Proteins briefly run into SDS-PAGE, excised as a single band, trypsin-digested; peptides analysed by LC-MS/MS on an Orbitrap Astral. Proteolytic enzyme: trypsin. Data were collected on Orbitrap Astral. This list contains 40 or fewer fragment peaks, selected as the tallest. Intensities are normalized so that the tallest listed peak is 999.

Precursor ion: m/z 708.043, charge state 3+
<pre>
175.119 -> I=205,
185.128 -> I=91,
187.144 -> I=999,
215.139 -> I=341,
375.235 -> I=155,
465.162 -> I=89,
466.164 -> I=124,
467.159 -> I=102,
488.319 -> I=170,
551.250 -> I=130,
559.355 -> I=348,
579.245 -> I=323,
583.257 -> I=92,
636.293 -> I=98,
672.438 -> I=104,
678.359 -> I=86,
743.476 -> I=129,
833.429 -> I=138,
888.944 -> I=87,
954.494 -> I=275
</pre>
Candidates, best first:
1. TILEGLGHAAADDDAIAISLR (confidence 0.90)
Chemical formula: C91H152N26O32
Calculated mass: 2121.1066 Da
Share of listed intensity explained: 74%
Bonds covered: 8 of 20
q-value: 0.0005
Observed mass: 2121.107 Da
Order not fixed by the main ion series: T1-I2, L3-E4, G5-D14, S19-L20
Matched peaks: 175.119 y1 | 375.235 y3 | 488.319 y4 | 559.355 y5 | 672.438 y6 | 743.476 y7 | 833.429 y17²⁺ | 954.494 y19²⁺ | 215.139 b2 | 888.944 y18-H2O²⁺ | 187.144 a2 | 185.128 internal AI